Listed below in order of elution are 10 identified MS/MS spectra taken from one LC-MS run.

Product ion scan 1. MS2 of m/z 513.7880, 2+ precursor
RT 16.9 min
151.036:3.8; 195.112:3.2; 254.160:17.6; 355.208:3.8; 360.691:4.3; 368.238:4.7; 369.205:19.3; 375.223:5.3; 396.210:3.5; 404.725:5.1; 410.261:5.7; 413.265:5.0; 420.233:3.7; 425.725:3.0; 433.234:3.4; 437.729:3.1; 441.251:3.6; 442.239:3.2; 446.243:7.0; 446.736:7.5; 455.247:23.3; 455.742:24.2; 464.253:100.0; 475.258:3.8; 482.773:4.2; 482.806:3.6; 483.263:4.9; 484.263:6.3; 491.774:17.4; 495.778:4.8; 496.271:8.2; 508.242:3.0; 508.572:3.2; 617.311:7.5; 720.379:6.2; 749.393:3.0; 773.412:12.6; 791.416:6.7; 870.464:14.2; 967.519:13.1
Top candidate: RPRPTEATV
Match probability: 0.90
Elemental formula: C43H75N15O14
Calculated mass: 1025.5618 Da
Mass error: -0.3 ppm
Fragment assignments:
151.036:3.8 <n/a>; 195.112:3.2 <n/a>; 254.160:17.6 <b2>; 355.208:3.8 <internal-RPT>; 360.691:4.3 <b6-NH3^2+>; 368.238:4.7 <n/a>; 369.205:19.3 <b6^2+>; 375.223:5.3 <n/a>; 396.210:3.5 <b7-NH3^2+>; 404.725:5.1 <b7^2+>; 410.261:5.7 <b3>; 413.265:5.0 <n/a>; 420.233:3.7 <n/a>; 425.725:3.0 <n/a>; 433.234:3.4 <n/a>; 437.729:3.1 <n/a>; 441.251:3.6 <n/a>; 442.239:3.2 <n/a>; 446.243:7.0 <b8-H2O^2+>; 446.736:7.5 <b8-NH3^2+>; 455.247:23.3 <b8^2+>; 455.742:24.2 <n/a>; 464.253:100.0 <n/a>; 475.258:3.8 <n/a>; 482.773:4.2 <n/a>; 482.806:3.6 <n/a>; 483.263:4.9 <n/a>; 484.263:6.3 <n/a>; 491.774:17.4 <n/a>; 495.778:4.8 <n/a>; 496.271:8.2 <n/a>; 508.242:3.0 <n/a>; 508.572:3.2 <n/a>; 617.311:7.5 <y6>; 720.379:6.2 <b6-NH3>; 749.393:3.0 <n/a>; 773.412:12.6 <y7>; 791.416:6.7 <b7-NH3>; 870.464:14.2 <y8>; 967.519:13.1 <n/a>

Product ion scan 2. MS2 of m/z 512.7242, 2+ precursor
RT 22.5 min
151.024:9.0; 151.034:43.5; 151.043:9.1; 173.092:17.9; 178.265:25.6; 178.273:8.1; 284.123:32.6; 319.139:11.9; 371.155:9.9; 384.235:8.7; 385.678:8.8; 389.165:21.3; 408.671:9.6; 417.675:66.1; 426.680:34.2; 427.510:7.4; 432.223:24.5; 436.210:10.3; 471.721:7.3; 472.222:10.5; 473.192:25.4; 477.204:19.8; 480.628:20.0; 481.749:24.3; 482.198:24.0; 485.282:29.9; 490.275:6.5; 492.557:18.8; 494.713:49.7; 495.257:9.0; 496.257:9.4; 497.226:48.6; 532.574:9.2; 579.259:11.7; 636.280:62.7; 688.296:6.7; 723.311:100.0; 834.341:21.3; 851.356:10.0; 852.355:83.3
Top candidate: ATESGM[+15.9949]LYH
Match probability: 0.99
Elemental formula: C43H65N11O16S
Calculated mass: 1023.4331 Da
Mass error: +0.7 ppm
Protein match: Nuclear pore complex protein Nup88 (NUP88, Q99567)
Species: Homo sapiens
Fragment assignments:
151.024:9.0 <n/a>; 151.034:43.5 <n/a>; 151.043:9.1 <n/a>; 173.092:17.9 <b2>; 178.265:25.6 <n/a>; 178.273:8.1 <n/a>; 284.123:32.6 <b3-H2O>; 319.139:11.9 <y2>; 371.155:9.9 <b4-H2O>; 384.235:8.7 <n/a>; 385.678:8.8 <n/a>; 389.165:21.3 <b4>; 408.671:9.6 <n/a>; 417.675:66.1 <y7-H2O^2+>; 426.680:34.2 <y7^2+>; 427.510:7.4 <n/a>; 432.223:24.5 <y3>; 436.210:10.3 <n/a>; 471.721:7.3 <n/a>; 472.222:10.5 <n/a>; 473.192:25.4 <n/a>; 477.204:19.8 <y8^2+>; 480.628:20.0 <n/a>; 481.749:24.3 <n/a>; 482.198:24.0 <n/a>; 485.282:29.9 <n/a>; 490.275:6.5 <n/a>; 492.557:18.8 <n/a>; 494.713:49.7 <n/a>; 495.257:9.0 <n/a>; 496.257:9.4 <n/a>; 497.226:48.6 <n/a>; 532.574:9.2 <n/a>; 579.259:11.7 <y4>; 636.280:62.7 <y5>; 688.296:6.7 <b7-H2O>; 723.311:100.0 <y6>; 834.341:21.3 <y7-H2O>; 851.356:10.0 <b8-H2O>; 852.355:83.3 <y7>

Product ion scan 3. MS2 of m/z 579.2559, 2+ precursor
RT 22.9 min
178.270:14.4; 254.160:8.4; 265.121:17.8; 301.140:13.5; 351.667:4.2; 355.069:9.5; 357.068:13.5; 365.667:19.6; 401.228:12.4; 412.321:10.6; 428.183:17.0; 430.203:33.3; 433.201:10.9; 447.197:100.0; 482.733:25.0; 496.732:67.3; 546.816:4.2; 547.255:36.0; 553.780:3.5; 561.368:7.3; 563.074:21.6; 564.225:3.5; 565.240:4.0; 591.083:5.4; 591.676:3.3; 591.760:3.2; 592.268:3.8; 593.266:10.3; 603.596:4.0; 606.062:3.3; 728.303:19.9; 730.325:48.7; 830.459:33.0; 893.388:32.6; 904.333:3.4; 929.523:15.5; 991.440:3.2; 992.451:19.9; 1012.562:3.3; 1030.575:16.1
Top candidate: SRADYHYVM[+15.9949]
Match probability: 0.99
Elemental formula: C50H72N14O16S
Calculated mass: 1156.4971 Da
Mass error: +0.1 ppm
Protein match: Protein prune homolog 2 (PRUNE2, Q8WUY3)
Species: Homo sapiens
Fragment assignments:
178.270:14.4 <n/a>; 254.160:8.4 <n/a>; 265.121:17.8 <y2>; 301.140:13.5 <n/a>; 351.667:4.2 <n/a>; 355.069:9.5 <n/a>; 357.068:13.5 <n/a>; 365.667:19.6 <b6^2+>; 401.228:12.4 <n/a>; 412.321:10.6 <n/a>; 428.183:17.0 <y3>; 430.203:33.3 <b4>; 433.201:10.9 <n/a>; 447.197:100.0 <b7^2+>; 482.733:25.0 <n/a>; 496.732:67.3 <b8^2+>; 546.816:4.2 <n/a>; 547.255:36.0 <prec-CH4SO^2+>; 553.780:3.5 <n/a>; 561.368:7.3 <n/a>; 563.074:21.6 <n/a>; 564.225:3.5 <n/a>; 565.240:4.0 <y4>; 591.083:5.4 <n/a>; 591.676:3.3 <n/a>; 591.760:3.2 <n/a>; 592.268:3.8 <n/a>; 593.266:10.3 <b5>; 603.596:4.0 <n/a>; 606.062:3.3 <n/a>; 728.303:19.9 <y5>; 730.325:48.7 <b6>; 830.459:33.0 <n/a>; 893.388:32.6 <b7>; 904.333:3.4 <n/a>; 929.523:15.5 <n/a>; 991.440:3.2 <n/a>; 992.451:19.9 <b8>; 1012.562:3.3 <n/a>; 1030.575:16.1 <n/a>
Probably mixed in: KTVPVEAVTSK, charge 2, m/z 579.84; its peaks: y8 830.459, y9 929.523, b10 1012.562, y10 1030.575

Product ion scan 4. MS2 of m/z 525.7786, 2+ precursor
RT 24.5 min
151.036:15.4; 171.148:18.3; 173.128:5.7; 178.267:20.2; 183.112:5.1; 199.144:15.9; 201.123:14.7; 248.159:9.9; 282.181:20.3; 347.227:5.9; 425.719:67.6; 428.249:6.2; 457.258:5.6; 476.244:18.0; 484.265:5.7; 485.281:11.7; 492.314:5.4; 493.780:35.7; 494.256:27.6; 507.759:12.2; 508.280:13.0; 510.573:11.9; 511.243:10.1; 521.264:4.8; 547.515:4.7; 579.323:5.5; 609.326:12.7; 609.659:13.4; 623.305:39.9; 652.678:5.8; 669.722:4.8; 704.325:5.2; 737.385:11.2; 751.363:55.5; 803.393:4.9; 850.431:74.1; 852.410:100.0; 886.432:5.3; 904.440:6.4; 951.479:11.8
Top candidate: VTVQEM[+15.9949]VTK
Match probability: 0.99
Elemental formula: C44H79N11O16S
Calculated mass: 1049.5427 Da
Mass error: -0.0 ppm
Protein match: Talin-1 (TLN1, Q9Y490)
Species: Homo sapiens
Fragment assignments:
151.036:15.4 <n/a>; 171.148:18.3 <n/a>; 173.128:5.7 <a2>; 178.267:20.2 <n/a>; 183.112:5.1 <b2-H2O>; 199.144:15.9 <n/a>; 201.123:14.7 <b2>; 248.159:9.9 <y2>; 282.181:20.3 <b3-H2O>; 347.227:5.9 <y3>; 425.719:67.6 <y7^2+>; 428.249:6.2 <b4>; 457.258:5.6 <n/a>; 476.244:18.0 <y8^2+>; 484.265:5.7 <n/a>; 485.281:11.7 <n/a>; 492.314:5.4 <n/a>; 493.780:35.7 <prec-CH4SO^2+>; 494.256:27.6 <n/a>; 507.759:12.2 <n/a>; 508.280:13.0 <n/a>; 510.573:11.9 <n/a>; 511.243:10.1 <n/a>; 521.264:4.8 <n/a>; 547.515:4.7 <n/a>; 579.323:5.5 <n/a>; 609.326:12.7 <n/a>; 609.659:13.4 <n/a>; 623.305:39.9 <y5>; 652.678:5.8 <n/a>; 669.722:4.8 <n/a>; 704.325:5.2 <b6>; 737.385:11.2 <n/a>; 751.363:55.5 <y6>; 803.393:4.9 <b7>; 850.431:74.1 <y7>; 852.410:100.0 <n/a>; 886.432:5.3 <b8-H2O>; 904.440:6.4 <b8>; 951.479:11.8 <y8>
Probably mixed in: VVDQTTLM[+15.9949]K, charge 2, m/z 525.78; its peaks: b2 199.144, y4 508.280, y5 609.326, y6 737.385, y7 852.410

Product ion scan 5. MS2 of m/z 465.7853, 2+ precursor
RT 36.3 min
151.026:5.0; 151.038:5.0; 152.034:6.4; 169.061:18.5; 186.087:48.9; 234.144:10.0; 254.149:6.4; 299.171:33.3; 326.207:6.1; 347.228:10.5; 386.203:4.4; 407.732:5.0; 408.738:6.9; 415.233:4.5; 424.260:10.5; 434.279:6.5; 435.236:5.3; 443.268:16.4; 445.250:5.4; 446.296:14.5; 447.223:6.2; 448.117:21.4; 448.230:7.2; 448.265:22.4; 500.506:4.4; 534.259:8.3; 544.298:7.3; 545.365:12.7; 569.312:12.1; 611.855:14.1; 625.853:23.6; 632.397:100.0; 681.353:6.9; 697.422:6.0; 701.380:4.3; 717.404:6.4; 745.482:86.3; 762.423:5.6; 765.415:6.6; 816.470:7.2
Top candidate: GQISVVISK
Match probability: 0.99
Elemental formula: C41H75N11O13
Calculated mass: 929.5546 Da
Mass error: +1.6 ppm
Protein match: Discoidin, CUB and LCCL domain-containing protein 2 (DCBLD2, Q96PD2)
Species: Homo sapiens
Fragment assignments:
151.026:5.0 <n/a>; 151.038:5.0 <n/a>; 152.034:6.4 <n/a>; 169.061:18.5 <b2-NH3>; 186.087:48.9 <b2>; 234.144:10.0 <y2>; 254.149:6.4 <n/a>; 299.171:33.3 <b3>; 326.207:6.1 <n/a>; 347.228:10.5 <y3>; 386.203:4.4 <b4>; 407.732:5.0 <n/a>; 408.738:6.9 <n/a>; 415.233:4.5 <n/a>; 424.260:10.5 <n/a>; 434.279:6.5 <n/a>; 435.236:5.3 <n/a>; 443.268:16.4 <n/a>; 445.250:5.4 <n/a>; 446.296:14.5 <y4>; 447.223:6.2 <n/a>; 448.117:21.4 <n/a>; 448.230:7.2 <n/a>; 448.265:22.4 <n/a>; 500.506:4.4 <n/a>; 534.259:8.3 <n/a>; 544.298:7.3 <n/a>; 545.365:12.7 <y5>; 569.312:12.1 <n/a>; 611.855:14.1 <n/a>; 625.853:23.6 <n/a>; 632.397:100.0 <y6>; 681.353:6.9 <n/a>; 697.422:6.0 <b7>; 701.380:4.3 <n/a>; 717.404:6.4 <n/a>; 745.482:86.3 <y7>; 762.423:5.6 <n/a>; 765.415:6.6 <n/a>; 816.470:7.2 <n/a>

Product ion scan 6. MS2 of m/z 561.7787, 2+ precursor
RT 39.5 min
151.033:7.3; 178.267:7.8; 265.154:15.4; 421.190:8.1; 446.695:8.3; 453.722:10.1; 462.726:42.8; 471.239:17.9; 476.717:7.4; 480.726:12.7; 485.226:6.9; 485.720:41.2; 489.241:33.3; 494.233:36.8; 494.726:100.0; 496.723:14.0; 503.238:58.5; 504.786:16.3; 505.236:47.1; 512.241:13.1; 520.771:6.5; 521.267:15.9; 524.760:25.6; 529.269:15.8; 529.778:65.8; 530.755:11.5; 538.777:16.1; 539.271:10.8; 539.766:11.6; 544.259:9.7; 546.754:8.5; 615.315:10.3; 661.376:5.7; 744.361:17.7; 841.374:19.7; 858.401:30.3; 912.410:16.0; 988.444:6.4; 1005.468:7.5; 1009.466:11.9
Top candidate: LPKEM[+15.9949]ENFV
Match probability: 0.99
Elemental formula: C50H79N11O16S
Calculated mass: 1121.5427 Da
Mass error: +0.1 ppm
Protein match: UDP-glucuronosyltransferase 2A3 (UGT2A3, Q6UWM9)
Species: Homo sapiens
Fragment assignments:
151.033:7.3 <n/a>; 178.267:7.8 <n/a>; 265.154:15.4 <y2>; 421.190:8.1 <b7-NH3^2+>; 446.695:8.3 <n/a>; 453.722:10.1 <n/a>; 462.726:42.8 <n/a>; 471.239:17.9 <n/a>; 476.717:7.4 <n/a>; 480.726:12.7 <n/a>; 485.226:6.9 <n/a>; 485.720:41.2 <n/a>; 489.241:33.3 <n/a>; 494.233:36.8 <b8-H2O^2+>; 494.726:100.0 <b8-NH3^2+>; 496.723:14.0 <y8-NH3^2+>; 503.238:58.5 <b8^2+>; 504.786:16.3 <n/a>; 505.236:47.1 <y8^2+>; 512.241:13.1 <n/a>; 520.771:6.5 <n/a>; 521.267:15.9 <n/a>; 524.760:25.6 <n/a>; 529.269:15.8 <n/a>; 529.778:65.8 <prec-CH4SO^2+>; 530.755:11.5 <n/a>; 538.777:16.1 <n/a>; 539.271:10.8 <n/a>; 539.766:11.6 <n/a>; 544.259:9.7 <n/a>; 546.754:8.5 <n/a>; 615.315:10.3 <b5>; 661.376:5.7 <n/a>; 744.361:17.7 <b6>; 841.374:19.7 <b7-NH3>; 858.401:30.3 <b7>; 912.410:16.0 <y7>; 988.444:6.4 <b8-NH3>; 1005.468:7.5 <b8>; 1009.466:11.9 <y8>

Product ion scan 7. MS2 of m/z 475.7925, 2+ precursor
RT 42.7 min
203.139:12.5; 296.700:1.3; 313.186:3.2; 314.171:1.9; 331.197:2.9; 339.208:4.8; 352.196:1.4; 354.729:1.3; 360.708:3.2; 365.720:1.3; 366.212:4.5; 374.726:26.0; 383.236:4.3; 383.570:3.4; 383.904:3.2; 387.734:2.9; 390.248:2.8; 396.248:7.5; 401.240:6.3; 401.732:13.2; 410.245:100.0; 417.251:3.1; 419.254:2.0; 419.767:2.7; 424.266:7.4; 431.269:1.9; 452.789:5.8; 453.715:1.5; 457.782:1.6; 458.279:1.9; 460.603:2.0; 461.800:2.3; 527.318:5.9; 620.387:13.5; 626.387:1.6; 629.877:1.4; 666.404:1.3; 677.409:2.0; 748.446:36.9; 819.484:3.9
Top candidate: APRVPVQAL
Match probability: 0.99
Elemental formula: C43H75N13O11
Calculated mass: 949.5709 Da
Mass error: -0.5 ppm
Protein match: Ankyrin repeat domain-containing protein 17 (ANKRD17, O75179)
Species: Homo sapiens
Fragment assignments:
203.139:12.5 <y2>; 296.700:1.3 <n/a>; 313.186:3.2 <y3-H2O>; 314.171:1.9 <y3-NH3>; 331.197:2.9 <y3>; 339.208:4.8 <n/a>; 352.196:1.4 <n/a>; 354.729:1.3 <n/a>; 360.708:3.2 <n/a>; 365.720:1.3 <b7-H2O^2+>; 366.212:4.5 <b7-NH3^2+>; 374.726:26.0 <b7^2+>; 383.236:4.3 <y7-NH3^2+>; 383.570:3.4 <n/a>; 383.904:3.2 <n/a>; 387.734:2.9 <n/a>; 390.248:2.8 <n/a>; 396.248:7.5 <n/a>; 401.240:6.3 <b8-H2O^2+>; 401.732:13.2 <b8-NH3^2+>; 410.245:100.0 <b8^2+>; 417.251:3.1 <n/a>; 419.254:2.0 <n/a>; 419.767:2.7 <n/a>; 424.266:7.4 <b4>; 431.269:1.9 <n/a>; 452.789:5.8 <n/a>; 453.715:1.5 <n/a>; 457.782:1.6 <n/a>; 458.279:1.9 <n/a>; 460.603:2.0 <n/a>; 461.800:2.3 <n/a>; 527.318:5.9 <y5>; 620.387:13.5 <b6>; 626.387:1.6 <y6>; 629.877:1.4 <n/a>; 666.404:1.3 <n/a>; 677.409:2.0 <internal-PRVPVQ>; 748.446:36.9 <b7>; 819.484:3.9 <b8>

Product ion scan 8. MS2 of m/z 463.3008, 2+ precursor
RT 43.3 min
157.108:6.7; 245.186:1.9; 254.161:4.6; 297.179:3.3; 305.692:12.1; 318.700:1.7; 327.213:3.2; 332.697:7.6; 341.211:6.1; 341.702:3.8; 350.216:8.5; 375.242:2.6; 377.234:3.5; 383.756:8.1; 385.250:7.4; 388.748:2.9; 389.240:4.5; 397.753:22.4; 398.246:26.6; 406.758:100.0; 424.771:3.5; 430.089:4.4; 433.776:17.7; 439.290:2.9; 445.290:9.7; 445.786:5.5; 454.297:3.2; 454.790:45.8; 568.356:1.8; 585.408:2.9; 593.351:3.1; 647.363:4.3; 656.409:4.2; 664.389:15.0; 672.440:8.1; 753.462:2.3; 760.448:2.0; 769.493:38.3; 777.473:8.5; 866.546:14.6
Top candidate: RPSLRALL
Match probability: 0.99
Elemental formula: C41H76N14O10
Calculated mass: 924.5869 Da
Mass error: +0.2 ppm
Protein match: Insulin-like growth factor-binding protein 7 (IGFBP7, Q16270)
Species: Homo sapiens
Fragment assignments:
157.108:6.7 <n/a>; 245.186:1.9 <y2>; 254.161:4.6 <b2>; 297.179:3.3 <b5-NH3^2+>; 305.692:12.1 <b5^2+>; 318.700:1.7 <n/a>; 327.213:3.2 <n/a>; 332.697:7.6 <b6-NH3^2+>; 341.211:6.1 <b6^2+>; 341.702:3.8 <n/a>; 350.216:8.5 <n/a>; 375.242:2.6 <n/a>; 377.234:3.5 <n/a>; 383.756:8.1 <n/a>; 385.250:7.4 <y7^2+>; 388.748:2.9 <b7-H2O^2+>; 389.240:4.5 <b7-NH3^2+>; 397.753:22.4 <b7^2+>; 398.246:26.6 <n/a>; 406.758:100.0 <n/a>; 424.771:3.5 <n/a>; 430.089:4.4 <n/a>; 433.776:17.7 <n/a>; 439.290:2.9 <n/a>; 445.290:9.7 <n/a>; 445.786:5.5 <n/a>; 454.297:3.2 <prec-H2O^2+>; 454.790:45.8 <prec-NH3^2+>; 568.356:1.8 <n/a>; 585.408:2.9 <y5>; 593.351:3.1 <b5-NH3>; 647.363:4.3 <n/a>; 656.409:4.2 <n/a>; 664.389:15.0 <b6-NH3>; 672.440:8.1 <y6>; 753.462:2.3 <n/a>; 760.448:2.0 <n/a>; 769.493:38.3 <y7>; 777.473:8.5 <b7-NH3>; 866.546:14.6 <n/a>

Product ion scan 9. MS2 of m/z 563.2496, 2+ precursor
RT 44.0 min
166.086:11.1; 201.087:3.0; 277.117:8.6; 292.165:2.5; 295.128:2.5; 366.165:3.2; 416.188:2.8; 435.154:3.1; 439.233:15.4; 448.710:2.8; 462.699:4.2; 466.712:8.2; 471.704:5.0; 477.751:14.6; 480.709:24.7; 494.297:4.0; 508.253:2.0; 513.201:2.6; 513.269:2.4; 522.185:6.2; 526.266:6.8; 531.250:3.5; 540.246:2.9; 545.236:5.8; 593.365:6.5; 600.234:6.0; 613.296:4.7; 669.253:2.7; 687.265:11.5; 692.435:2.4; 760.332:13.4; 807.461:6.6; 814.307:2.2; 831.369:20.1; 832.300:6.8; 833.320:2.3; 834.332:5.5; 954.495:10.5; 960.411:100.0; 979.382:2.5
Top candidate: KYFSSM[+15.9949]AEF
Match probability: 0.99
Elemental formula: C52H72N10O16S
Calculated mass: 1124.4848 Da
Mass error: -0.2 ppm
Protein match: U4/U6 small nuclear ribonucleoprotein Prp31 (PRPF31, Q8WWY3)
Species: Homo sapiens
Fragment assignments:
166.086:11.1 <y1>; 201.087:3.0 <internal-AE>; 277.117:8.6 <y2-H2O>; 292.165:2.5 <b2>; 295.128:2.5 <y2>; 366.165:3.2 <y3>; 416.188:2.8 <b7^2+>; 435.154:3.1 <n/a>; 439.233:15.4 <b3>; 448.710:2.8 <n/a>; 462.699:4.2 <n/a>; 466.712:8.2 <n/a>; 471.704:5.0 <b8-H2O^2+>; 477.751:14.6 <n/a>; 480.709:24.7 <b8^2+>; 494.297:4.0 <n/a>; 508.253:2.0 <b4-H2O>; 513.201:2.6 <y4>; 513.269:2.4 <n/a>; 522.185:6.2 <n/a>; 526.266:6.8 <b4>; 531.250:3.5 <prec-CH4SO^2+>; 540.246:2.9 <n/a>; 545.236:5.8 <n/a>; 593.365:6.5 <n/a>; 600.234:6.0 <y5>; 613.296:4.7 <b5>; 669.253:2.7 <y6-H2O>; 687.265:11.5 <y6>; 692.435:2.4 <n/a>; 760.332:13.4 <b6>; 807.461:6.6 <n/a>; 814.307:2.2 <n/a>; 831.369:20.1 <b7>; 832.300:6.8 <n/a>; 833.320:2.3 <n/a>; 834.332:5.5 <y7>; 954.495:10.5 <n/a>; 960.411:100.0 <b8>; 979.382:2.5 <y8-H2O>
Probably mixed in: TAM[+15.9949]DVVYALK, charge 2, m/z 563.79; its peaks: b4 435.154, y4 494.297, y5 593.365, y6 692.435, y7 807.461, y8 954.495

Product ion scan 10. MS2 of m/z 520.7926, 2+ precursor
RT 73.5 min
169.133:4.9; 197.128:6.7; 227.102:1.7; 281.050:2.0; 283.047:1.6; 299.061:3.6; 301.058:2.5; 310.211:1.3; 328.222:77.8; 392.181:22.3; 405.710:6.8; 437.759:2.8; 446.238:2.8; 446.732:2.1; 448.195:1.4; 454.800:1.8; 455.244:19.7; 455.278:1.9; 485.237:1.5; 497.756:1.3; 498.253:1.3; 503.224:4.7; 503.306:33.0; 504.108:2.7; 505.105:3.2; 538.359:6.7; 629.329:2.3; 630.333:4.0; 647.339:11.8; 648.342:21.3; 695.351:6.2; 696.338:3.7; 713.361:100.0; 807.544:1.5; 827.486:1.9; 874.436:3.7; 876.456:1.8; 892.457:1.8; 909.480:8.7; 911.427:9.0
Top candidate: QYPNPLPVL
Match probability: 0.90
Elemental formula: C50H77N11O13
Calculated mass: 1039.5702 Da
Mass error: +0.4 ppm
Protein match: Vam6/Vps39-like protein (VPS39, Q96JC1)
Species: Homo sapiens
Fragment assignments:
169.133:4.9 <internal-PV-CO>; 197.128:6.7 <internal-PV>; 227.102:1.7 <n/a>; 281.050:2.0 <n/a>; 283.047:1.6 <n/a>; 299.061:3.6 <n/a>; 301.058:2.5 <n/a>; 310.211:1.3 <y3-H2O>; 328.222:77.8 <y3>; 392.181:22.3 <n/a>; 405.710:6.8 <n/a>; 437.759:2.8 <n/a>; 446.238:2.8 <n/a>; 446.732:2.1 <n/a>; 448.195:1.4 <n/a>; 454.800:1.8 <n/a>; 455.244:19.7 <n/a>; 455.278:1.9 <n/a>; 485.237:1.5 <n/a>; 497.756:1.3 <n/a>; 498.253:1.3 <n/a>; 503.224:4.7 <b4>; 503.306:33.0 <n/a>; 504.108:2.7 <n/a>; 505.105:3.2 <n/a>; 538.359:6.7 <y5>; 629.329:2.3 <n/a>; 630.333:4.0 <n/a>; 647.339:11.8 <n/a>; 648.342:21.3 <n/a>; 695.351:6.2 <b6-H2O>; 696.338:3.7 <b6-NH3>; 713.361:100.0 <b6>; 807.544:1.5 <n/a>; 827.486:1.9 <n/a>; 874.436:3.7 <n/a>; 876.456:1.8 <n/a>; 892.457:1.8 <b8-NH3>; 909.480:8.7 <b8>; 911.427:9.0 <n/a>

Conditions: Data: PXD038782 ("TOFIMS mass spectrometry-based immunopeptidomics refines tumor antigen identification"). The sample analysed here came from Homo sapiens. Proteolytic digestion was not part of the sample preparation. Precursors were fragmented using CID.